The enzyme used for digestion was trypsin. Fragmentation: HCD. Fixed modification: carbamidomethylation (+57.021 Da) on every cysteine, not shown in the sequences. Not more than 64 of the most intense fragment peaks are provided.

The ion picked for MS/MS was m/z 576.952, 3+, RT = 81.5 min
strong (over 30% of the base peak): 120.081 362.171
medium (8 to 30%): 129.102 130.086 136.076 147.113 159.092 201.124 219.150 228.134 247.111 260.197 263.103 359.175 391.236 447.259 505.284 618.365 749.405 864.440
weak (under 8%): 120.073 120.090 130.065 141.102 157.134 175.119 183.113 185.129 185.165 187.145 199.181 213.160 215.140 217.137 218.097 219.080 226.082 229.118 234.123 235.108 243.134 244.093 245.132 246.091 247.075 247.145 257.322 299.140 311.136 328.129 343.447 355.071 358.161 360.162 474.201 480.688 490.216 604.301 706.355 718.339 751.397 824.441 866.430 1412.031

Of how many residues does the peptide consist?
14 residues.

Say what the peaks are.
immonium F 120.081; b_3 362.171; int DI-CO 201.124; int MIN 359.175; y_5 618.365; y_4 505.284; a_2 219.150; y_6 749.405; y_7 864.440; y_1 147.113; int IN 228.134; int FD 263.103; y_3 391.236; y_2 260.197; y_1-H2O 129.102; y_1-NH3 130.086; int MI-CO 217.137; int NM 246.091; b_2 247.145; int EN 244.093; int DM 247.075; int MINM 490.216; int DMIN 474.201; int IE-CO 215.140; int MI 245.132; int DI 229.118; int FD-CO 235.108; int EN-H2O 226.082; b_5 604.301; b_6 718.339; int DIE 358.161; int NM-CO 218.097; int IE 243.134; int DM-CO 219.080

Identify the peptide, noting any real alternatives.
VFDIENFDMINMIK [confident]